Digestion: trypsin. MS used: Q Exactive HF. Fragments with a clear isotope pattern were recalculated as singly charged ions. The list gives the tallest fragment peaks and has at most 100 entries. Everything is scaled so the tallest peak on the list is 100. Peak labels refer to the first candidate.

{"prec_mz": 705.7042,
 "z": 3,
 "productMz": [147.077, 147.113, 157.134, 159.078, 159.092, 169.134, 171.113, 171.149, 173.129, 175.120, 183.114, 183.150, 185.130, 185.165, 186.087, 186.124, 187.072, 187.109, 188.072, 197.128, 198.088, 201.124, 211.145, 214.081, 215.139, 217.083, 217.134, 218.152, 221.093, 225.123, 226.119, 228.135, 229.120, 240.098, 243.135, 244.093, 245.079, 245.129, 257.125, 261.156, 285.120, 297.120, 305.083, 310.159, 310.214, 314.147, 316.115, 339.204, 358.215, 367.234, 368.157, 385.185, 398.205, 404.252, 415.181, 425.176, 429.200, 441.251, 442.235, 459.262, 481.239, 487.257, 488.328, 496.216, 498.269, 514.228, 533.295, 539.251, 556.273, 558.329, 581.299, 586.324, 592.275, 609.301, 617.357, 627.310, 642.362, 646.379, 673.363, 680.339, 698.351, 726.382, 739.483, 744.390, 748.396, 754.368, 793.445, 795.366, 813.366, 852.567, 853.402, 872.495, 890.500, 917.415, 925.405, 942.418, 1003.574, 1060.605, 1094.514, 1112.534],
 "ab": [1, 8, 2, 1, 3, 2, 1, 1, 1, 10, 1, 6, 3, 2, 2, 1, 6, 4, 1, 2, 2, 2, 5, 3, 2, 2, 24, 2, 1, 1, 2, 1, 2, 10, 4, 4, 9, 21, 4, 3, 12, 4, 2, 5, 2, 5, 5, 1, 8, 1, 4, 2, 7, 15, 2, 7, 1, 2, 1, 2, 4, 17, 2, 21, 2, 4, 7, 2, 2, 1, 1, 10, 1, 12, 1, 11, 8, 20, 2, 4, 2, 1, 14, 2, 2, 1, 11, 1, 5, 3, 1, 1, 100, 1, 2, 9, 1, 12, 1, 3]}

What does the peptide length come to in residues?
The peptide is 20 residues long.

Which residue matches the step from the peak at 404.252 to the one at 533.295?
A residue mass of 129.043, that of glutamate (E), matches the observed gap of 129.043.

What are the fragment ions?
y8 (890.500), int(PF-CO) (217.134), b5-H2O (496.216), int(PF) (245.129), y6 (646.379), int(PFLE) (487.257), y4 (404.252), y10 (1060.605), b6-H2O (609.301), y7 (793.445), b6 (627.310), b2-H2O (240.098), int(PFLEV) (586.324), b9 (942.418), int(DE) (245.079), y1 (147.113), int(IPF) (358.215), b4-H2O (425.176), y5 (533.295), int(AD) (187.072), int(IP-CO) (183.150), int(IP) (211.145), int(QGQ) (314.147), int(ADE) (316.115), int(VS) (187.109), b3-H2O (297.120), b7-H2O (680.339), int(GQA) (257.125), b5 (514.228), int(EL) (243.135), int(AL) (185.130), b11 (1112.534), y2-NH3 (201.124), int(QGQA) (385.185), int(EL-CO) (215.139), int(EV) (229.120), b7 (698.351), int(QG) (186.087), int(AL-CO) (157.134), y2 (218.152), int(DELG) (415.181), int(DE-CO) (217.083), int(LG) (171.113), int(EL-H2O) (225.123), y9 (1003.574), b8-H2O (795.366), y8-H2O (872.495), int(SA) (159.078), b11-H2O (1094.514), int(LADE) (429.200)

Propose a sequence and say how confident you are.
{"EQGQALADELGIPFLEVSAK": "99%"}

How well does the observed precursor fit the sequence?
Since the calculated m/z is 705.7038, the error works out to +0.6 ppm.